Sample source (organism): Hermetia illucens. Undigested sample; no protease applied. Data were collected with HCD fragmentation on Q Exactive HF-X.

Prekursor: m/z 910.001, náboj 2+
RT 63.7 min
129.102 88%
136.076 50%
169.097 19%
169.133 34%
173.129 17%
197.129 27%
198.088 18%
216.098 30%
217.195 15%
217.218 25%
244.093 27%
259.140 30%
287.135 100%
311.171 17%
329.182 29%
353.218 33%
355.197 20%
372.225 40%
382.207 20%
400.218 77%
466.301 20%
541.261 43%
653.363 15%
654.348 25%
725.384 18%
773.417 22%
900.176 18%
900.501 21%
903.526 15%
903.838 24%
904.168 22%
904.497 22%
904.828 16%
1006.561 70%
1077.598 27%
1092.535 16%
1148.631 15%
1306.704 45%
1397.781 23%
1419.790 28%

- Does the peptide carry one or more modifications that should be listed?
  No, none.

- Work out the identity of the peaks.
  541.261 (y5+), 654.348 (y6+ +L), 725.384 (y7+ +A), 1006.561 (y10+ +PAL), 1077.598 (y11+ +A), 1148.631 (y12+ +A), 1306.704 (y14+ +GT), 1419.790 (y15+ +I), 216.098 (b3+ +ASG), 287.135 (b4+ +A), 400.218 (b5+ +I), 198.088 (b3-H2O+), 382.207 (b5-H2O+), 653.363 (b8-H2O+), 259.140 (a4+), 372.225 (a5+), 169.097 (int. AP), 311.171 (int. AAPA), 329.182 (int. SGAI), 353.218 (int. APAL), 466.301 (int. PALAL), 136.076 (immonium Y)

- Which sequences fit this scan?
  ASGAIIGTAAPALALKGSSY (0.99)